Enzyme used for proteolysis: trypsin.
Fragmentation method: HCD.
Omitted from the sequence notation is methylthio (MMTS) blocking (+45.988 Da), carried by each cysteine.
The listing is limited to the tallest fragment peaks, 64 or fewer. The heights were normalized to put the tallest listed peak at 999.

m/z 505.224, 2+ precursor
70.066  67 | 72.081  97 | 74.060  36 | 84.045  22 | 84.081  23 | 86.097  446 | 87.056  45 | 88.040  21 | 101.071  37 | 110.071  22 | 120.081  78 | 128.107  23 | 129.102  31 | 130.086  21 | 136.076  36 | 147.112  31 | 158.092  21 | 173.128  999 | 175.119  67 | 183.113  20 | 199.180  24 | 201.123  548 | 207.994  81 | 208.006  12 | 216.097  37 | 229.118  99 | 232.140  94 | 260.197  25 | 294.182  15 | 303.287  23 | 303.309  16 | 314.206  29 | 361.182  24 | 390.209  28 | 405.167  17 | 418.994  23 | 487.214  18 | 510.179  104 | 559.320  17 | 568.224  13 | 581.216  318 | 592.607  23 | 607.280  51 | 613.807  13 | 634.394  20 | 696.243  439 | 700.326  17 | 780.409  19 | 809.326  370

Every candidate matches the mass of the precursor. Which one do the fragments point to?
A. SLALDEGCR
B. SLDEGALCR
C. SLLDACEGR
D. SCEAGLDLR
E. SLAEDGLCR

Answer: C, SLLDACEGR.

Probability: 0.99
Annotation:
a2+: 173.128
b2+: 201.123
immonium L/I: 86.097
y6+: 696.243
y7+: 809.326
y5+: 581.216
y4+: 510.179
int(LD): 229.118
y2+: 232.140
y1+: 175.119
b3+: 314.206
y3+: 361.182
immonium E-H2O: 84.045
immonium D: 88.040
y1-NH3+: 158.092
b2-H2O+: 183.113
y7++: 405.167